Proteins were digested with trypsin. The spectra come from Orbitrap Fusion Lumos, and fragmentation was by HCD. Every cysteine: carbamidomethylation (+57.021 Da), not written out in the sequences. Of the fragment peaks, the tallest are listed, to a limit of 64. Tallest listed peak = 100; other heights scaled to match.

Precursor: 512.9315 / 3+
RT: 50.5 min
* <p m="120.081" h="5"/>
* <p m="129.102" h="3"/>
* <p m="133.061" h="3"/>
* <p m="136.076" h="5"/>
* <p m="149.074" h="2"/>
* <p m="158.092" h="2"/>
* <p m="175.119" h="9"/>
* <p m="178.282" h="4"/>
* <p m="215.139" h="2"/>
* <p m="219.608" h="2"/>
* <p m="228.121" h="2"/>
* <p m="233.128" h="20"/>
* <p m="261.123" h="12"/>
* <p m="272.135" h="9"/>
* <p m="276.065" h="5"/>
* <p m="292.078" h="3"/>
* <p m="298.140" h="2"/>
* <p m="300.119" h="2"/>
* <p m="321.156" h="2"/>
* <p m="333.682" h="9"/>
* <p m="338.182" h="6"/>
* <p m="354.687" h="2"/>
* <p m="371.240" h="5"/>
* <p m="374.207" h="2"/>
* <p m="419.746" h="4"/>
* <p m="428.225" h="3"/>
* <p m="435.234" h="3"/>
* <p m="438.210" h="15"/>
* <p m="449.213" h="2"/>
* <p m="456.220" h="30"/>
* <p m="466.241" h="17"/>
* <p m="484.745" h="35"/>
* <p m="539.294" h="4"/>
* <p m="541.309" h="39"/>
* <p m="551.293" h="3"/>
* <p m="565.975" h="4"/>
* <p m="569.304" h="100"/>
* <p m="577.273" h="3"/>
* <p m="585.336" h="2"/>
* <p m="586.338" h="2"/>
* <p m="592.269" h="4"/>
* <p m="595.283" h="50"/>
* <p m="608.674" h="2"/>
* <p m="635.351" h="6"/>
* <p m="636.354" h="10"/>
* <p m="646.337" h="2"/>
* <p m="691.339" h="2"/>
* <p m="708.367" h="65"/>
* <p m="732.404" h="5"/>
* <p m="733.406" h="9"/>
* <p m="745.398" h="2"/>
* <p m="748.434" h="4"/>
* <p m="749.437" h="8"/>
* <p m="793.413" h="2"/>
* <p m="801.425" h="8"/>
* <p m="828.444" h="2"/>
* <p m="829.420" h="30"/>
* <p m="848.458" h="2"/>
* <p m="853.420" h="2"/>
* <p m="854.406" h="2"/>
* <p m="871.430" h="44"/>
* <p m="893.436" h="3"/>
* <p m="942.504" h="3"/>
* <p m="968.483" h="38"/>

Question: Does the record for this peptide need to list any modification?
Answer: Nope.

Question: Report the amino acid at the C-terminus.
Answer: R = arginine.

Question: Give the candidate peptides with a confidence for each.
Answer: RDPSLPYLEQYR
Reliability: secure, 99%

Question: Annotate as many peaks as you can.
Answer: 136.076 (imm Y); 158.092 (y1-NH3); 175.119 (y1); 219.608 (b4-H2O++); 233.128 (internal PY-CO); 261.123 (internal PY); 272.135 (b2); 300.119 (internal DPS); 321.156 (y2-NH3); 333.682 (b6++); 338.182 (y2); 354.687 (y5++); 374.207 (internal LPY); 428.225 (a4); 438.210 (b4-H2O); 449.213 (y3-NH3); 456.220 (b4); 466.241 (y3); 484.745 (y7++); 541.309 (a5); 551.293 (b5-H2O); 569.304 (b5); 577.273 (y4-H2O); 595.283 (y4); 691.339 (y5-NH3); 708.367 (y5); 801.425 (a7); 829.420 (b7); 853.420 (y6-H2O); 854.406 (y6-NH3); 871.430 (y6); 942.504 (b8); 968.483 (y7)

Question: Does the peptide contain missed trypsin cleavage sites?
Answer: Total missed: 1 (after R1).

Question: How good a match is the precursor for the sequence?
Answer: With a calculated m/z of 512.9317, the error comes to -0.4 ppm.

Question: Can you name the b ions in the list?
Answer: b2, b4, b5, b6, b7 and b8.

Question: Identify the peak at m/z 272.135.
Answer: Ion: b2. m/z: 272.135. Corresponds to the first 2 residues (RD), charge 1+.